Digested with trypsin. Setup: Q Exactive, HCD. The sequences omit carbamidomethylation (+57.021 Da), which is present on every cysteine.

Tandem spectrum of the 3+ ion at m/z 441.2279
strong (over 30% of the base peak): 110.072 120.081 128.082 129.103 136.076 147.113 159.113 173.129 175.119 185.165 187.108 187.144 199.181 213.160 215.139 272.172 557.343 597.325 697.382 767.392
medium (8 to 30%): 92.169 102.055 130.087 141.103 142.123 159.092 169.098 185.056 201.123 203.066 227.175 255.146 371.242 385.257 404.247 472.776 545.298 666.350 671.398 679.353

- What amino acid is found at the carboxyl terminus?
  R, arginine.

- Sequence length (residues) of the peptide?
  11 residues long.

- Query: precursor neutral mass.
  A neutral mass of 1320.662 Da follows from (m/z − 1.00728) × 3.

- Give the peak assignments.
  imm H at 110.072 | imm F at 120.081 | y1 at 175.119 | a2 at 203.066 | y2-NH3 at 255.146 | y2 at 272.172 | y3 at 371.242 | y7 2+ at 404.247 | y8 2+ at 472.776 | y5 at 557.343

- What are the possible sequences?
  DDFHHLSVVPR
Match probability: 99%
Close rivals: none in contention

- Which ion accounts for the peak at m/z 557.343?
  m/z 557.343 is labelled y5, which refers to the last 5 residues (SVVPR), charge 1+.

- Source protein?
  Glutamate receptor ionotropic, NMDA 2B (Grin2b, Q01097), residues 57 to 67.